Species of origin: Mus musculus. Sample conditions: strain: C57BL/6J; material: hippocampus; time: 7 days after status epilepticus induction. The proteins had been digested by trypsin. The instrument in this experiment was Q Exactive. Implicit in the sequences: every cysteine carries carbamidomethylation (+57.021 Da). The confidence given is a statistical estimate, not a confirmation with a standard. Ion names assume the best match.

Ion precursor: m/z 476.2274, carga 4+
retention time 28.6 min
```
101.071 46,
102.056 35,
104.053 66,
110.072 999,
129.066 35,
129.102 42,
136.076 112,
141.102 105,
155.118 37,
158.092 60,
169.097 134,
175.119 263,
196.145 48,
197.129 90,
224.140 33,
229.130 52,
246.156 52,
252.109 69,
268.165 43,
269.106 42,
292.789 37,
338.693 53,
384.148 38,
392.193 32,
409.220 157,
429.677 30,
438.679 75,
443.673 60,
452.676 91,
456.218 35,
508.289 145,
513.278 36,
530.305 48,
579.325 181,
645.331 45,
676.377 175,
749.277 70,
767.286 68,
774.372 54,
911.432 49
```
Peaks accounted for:
175.119,y1
530.305,y4
645.331,y5
774.372,y6
911.432,y7
456.218,y7^2
158.092,y1-17
513.278,y4-17
224.140,b2-18
101.071,a1
252.109,internal NH
269.106,internal HM
102.056,E immonium
104.053,M immonium
110.072,H immonium
Rank 1: QLVMNHMHHEDQQVR - 0.90
PTMs: none
Elemental formula: C78H124N28O24S2
Calculated monoisotopic mass: 1900.8785 Da
Explained intensity: 49%
Backbone bonds with an ion: 5 of 14
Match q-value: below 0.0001
Protein match: V-type proton ATPase subunit H (Atp6v1h, Q8BVE3)
Organism: Mus musculus
Residues the ladder does not order: Q1-H8, Q12-V14